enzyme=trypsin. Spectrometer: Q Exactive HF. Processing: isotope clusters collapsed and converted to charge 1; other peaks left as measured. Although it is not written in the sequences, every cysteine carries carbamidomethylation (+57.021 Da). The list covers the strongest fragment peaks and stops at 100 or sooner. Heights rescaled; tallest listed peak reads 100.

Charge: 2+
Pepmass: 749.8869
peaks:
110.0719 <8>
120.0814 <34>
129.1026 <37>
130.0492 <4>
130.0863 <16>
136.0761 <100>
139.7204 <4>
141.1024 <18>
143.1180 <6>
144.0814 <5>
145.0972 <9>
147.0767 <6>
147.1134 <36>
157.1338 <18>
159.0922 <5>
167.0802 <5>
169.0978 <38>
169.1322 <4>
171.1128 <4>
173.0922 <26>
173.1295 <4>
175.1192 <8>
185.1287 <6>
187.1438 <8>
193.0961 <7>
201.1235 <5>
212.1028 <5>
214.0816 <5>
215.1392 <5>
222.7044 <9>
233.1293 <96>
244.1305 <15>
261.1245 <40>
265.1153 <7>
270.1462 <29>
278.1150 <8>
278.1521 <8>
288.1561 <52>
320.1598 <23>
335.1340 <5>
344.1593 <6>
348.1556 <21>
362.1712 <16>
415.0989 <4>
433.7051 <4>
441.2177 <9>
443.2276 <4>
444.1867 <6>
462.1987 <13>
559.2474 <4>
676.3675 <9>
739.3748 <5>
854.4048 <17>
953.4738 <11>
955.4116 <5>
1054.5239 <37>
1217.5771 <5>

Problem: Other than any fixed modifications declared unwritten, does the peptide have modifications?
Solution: The answer is no.

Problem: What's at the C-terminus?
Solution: K, lysine.

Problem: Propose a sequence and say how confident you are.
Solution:
- LAPYTVDAVQYMK (0.99)

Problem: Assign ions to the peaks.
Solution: immonium Y = 136.08 | y2-NH3 = 261.12 | y9 = 1054.52 | y1-H2O = 129.10 | y1 = 147.11 | a2 = 157.13 | y7 = 854.40 | int. PYT = 362.17 | y1-NH3 = 130.09 | y8 = 953.47 | y3 = 441.22 | y2 = 278.15 | int. PYT-H2O = 344.16 | b2 = 185.13 | y6 = 739.37 | y10 = 1217.58

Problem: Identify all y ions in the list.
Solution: y1, y2, y3, y6, y7, y8, y9 and y10.

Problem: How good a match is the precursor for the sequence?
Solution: Theory gives m/z 749.8842; the error is then +3.7 ppm.